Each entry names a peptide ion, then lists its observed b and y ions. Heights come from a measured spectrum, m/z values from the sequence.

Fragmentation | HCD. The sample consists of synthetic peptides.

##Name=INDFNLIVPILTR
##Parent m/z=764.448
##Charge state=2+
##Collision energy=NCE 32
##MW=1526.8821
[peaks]
175.119	67 <y1>
228.134	200 <b2>
276.167	51 <y2>
343.161	413 <b3>
349.732	3 <y6 2+>
389.251	55 <y3>
490.230	106 <b4>
502.335	15 <y4>
599.388	957 <y5>
604.273	196 <b5>
698.456	852 <y6>
717.357	116 <b6>
811.540	999 <y7>
830.441	16 <b7>
924.624	354 <y8>
929.509	6 <b8>
1038.667	431 <y9>
1185.735	136 <y10>
1300.762	170 <y11>
1414.805	27 <y12>

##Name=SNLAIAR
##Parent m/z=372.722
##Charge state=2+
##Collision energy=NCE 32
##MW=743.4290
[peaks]
175.119	434 <y1>
202.082	805 <b2>
246.156	236 <y2>
272.184	9 <y5 2+>
315.166	72 <b3>
359.240	740 <y3>
430.277	999 <y4>
543.361	676 <y5>
657.404	30 <y6>

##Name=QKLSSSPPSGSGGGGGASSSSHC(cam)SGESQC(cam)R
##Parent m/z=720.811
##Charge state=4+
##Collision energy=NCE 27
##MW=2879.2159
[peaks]
175.119	9 <y1>
257.161	15 <b2>
316.174	10 <b6 2+>
335.150	16 <y2>
364.701	89 <b7 2+>
370.245	34 <b3>
413.227	29 <b8 2+>
456.743	27 <b9 2+>
463.208	8 <y3>
485.254	24 <b10 2+>
513.869	7 <y14 3+>
528.770	42 <b11 2+>
544.309	13 <b5>
550.240	44 <y4>
551.883	9 <y16 3+>
557.280	39 <b12 2+>
560.717	32 <y9 2+>
570.890	20 <y17 3+>
585.791	33 <b13 2+>
589.897	36 <y18 3+>
604.233	13 <y10 2+>
608.904	55 <y19 3+>
631.341	160 <b6>
637.915	57 <y20 3+>
642.813	20 <b15 2+>
647.749	39 <y11 2+>
656.922	40 <y21 3+>
671.323	20 <b16 2+>
691.265	90 <y12 2+>
706.842	15 <b17 2+>
715.647	11 <b24 3+>
718.284	157 <y23 3+>
728.394	25 <b7>
734.781	283 <y13 2+>
736.304	51 <y6>
750.635	999 <y24 3+>
770.299	95 <y14 2+>
779.645	37 <y25 3+>
798.810	177 <y15 2+>
823.336	54 <y7>
827.321	249 <y16 2+>
855.831	300 <y17 2+>
875.361	22 <y28 3+>
884.342	351 <y18 2+>
912.479	37 <b9>
912.853	482 <y19 2+>
918.060	12 <y29 3+>
956.369	168 <y20 2+>
969.500	39 <b10>
983.367	53 <y8>
984.880	223 <y21 2+>
1028.396	242 <y22 2+>
1056.532	25 <b11>
1076.922	257 <y23 2+>
1113.553	10 <b12>
1120.426	16 <y9>
1125.448	16 <y24 2+>
1170.575	8 <b13>
1294.490	10 <y11>

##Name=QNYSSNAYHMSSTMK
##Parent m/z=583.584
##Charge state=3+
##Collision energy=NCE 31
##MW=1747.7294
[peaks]
147.113	689 <y1>
243.109	141 <b2>
278.153	256 <y2>
411.186	520 <y7 2+>
466.233	87 <y4>
492.717	110 <y8 2+>
528.236	99 <y9 2+>
553.265	464 <y5>
585.258	280 <y10 2+>
628.774	820 <y11 2+>
672.290	999 <y12 2+>
684.305	626 <y6>
753.821	455 <y13 2+>
821.364	778 <y7>
984.428	294 <y8>

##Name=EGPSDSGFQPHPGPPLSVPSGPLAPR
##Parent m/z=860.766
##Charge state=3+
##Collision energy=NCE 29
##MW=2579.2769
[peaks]
175.119	23 <y1>
187.071	25 <b2>
272.172	65 <y2>
343.209	44 <y3>
397.730	232 <y8 2+>
486.183	34 <b5>
553.346	49 <y5>
573.215	22 <b6>
610.367	84 <y6>
644.375	260 <y13 2+>
672.885	13 <y14 2+>
697.399	92 <y7>
721.412	365 <y15 2+>
777.305	18 <b8>
789.941	48 <y16 2+>
794.452	999 <y8>
838.468	330 <y17 2+>
844.389	17 <b17 2+>
893.520	101 <y9>
902.497	57 <y18 2+>
905.364	20 <b9>
976.031	85 <y19 2+>
980.552	164 <y10>
1004.542	290 <y20 2+>
1048.058	399 <y21 2+>
1105.571	218 <y22 2+>
1139.475	42 <b11>
1149.087	150 <y23 2+>
1190.689	80 <y12>
1197.614	38 <y24 2+>
1287.742	69 <y13>
1344.763	41 <y14>
1441.816	287 <y15>

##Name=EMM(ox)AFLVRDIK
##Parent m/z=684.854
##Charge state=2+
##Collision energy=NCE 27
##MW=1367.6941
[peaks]
147.113	301 <y1>
260.197	999 <y2>
261.090	80 <b2>
375.224	43 <y3>
408.126	136 <b3>
479.163	65 <b4>
481.295	10 <y8 2+>
531.325	158 <y4>
554.813	288 <y9 2+>
611.802	6 <b10 2+>
620.333	160 <y10 2+>
626.231	61 <b5>
630.393	178 <y5>
739.315	37 <b6>
743.477	320 <y6>
838.384	9 <b7>
890.546	321 <y7>
961.583	317 <y8>
994.485	35 <b8>
1108.618	117 <y9>
1109.512	596 <b9>
1222.596	158 <b10>

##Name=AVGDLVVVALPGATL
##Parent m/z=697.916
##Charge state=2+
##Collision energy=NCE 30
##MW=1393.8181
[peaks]
132.102	91 <y1>
171.113	99 <b2>
228.134	23 <b3>
233.150	343 <y2>
304.187	18 <y3>
343.161	88 <b4>
361.208	9 <y4>
456.245	189 <b5>
458.261	999 <y5>
555.314	256 <b6>
571.345	141 <y6>
642.382	21 <y7>
654.382	196 <b7>
753.451	75 <b8>
824.488	130 <b9>
840.519	10 <y9>
937.572	63 <b10>
1091.646	7 <b12>
1162.683	7 <b13>
1167.698	13 <y12>

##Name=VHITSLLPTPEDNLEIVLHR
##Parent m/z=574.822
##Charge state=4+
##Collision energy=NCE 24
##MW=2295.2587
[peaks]
156.593	1 <y2 2+>
175.119	23 <y1>
213.135	6 <y3 2+>
237.135	60 <b2>
262.669	17 <y4 2+>
312.178	38 <y2>
319.211	31 <y5 2+>
326.195	18 <b6 2+>
350.219	43 <b3>
382.737	45 <b7 2+>
383.732	9 <y6 2+>
425.262	81 <y3>
431.263	21 <b8 2+>
440.274	4 <y7 2+>
445.574	82 <y11 3+>
451.266	21 <b4>
479.256	9 <y12 3+>
481.787	21 <b9 2+>
497.296	5 <y8 2+>
511.607	544 <y13 3+>
524.330	87 <y4>
538.298	74 <b5>
549.302	27 <y14 3+>
554.809	13 <y9 2+>
619.330	15 <y10 2+>
637.414	81 <y5>
651.382	560 <b6>
667.857	999 <y11 2+>
709.370	10 <b13 2+>
718.381	107 <y12 2+>
764.466	349 <b7>
766.457	61 <y6>
766.907	759 <y13 2+>
823.449	9 <y14 2+>
879.541	7 <y7>
962.567	6 <b9>
993.584	12 <y8>
1108.611	10 <y9>
1237.654	3 <y10>
1334.706	15 <y11>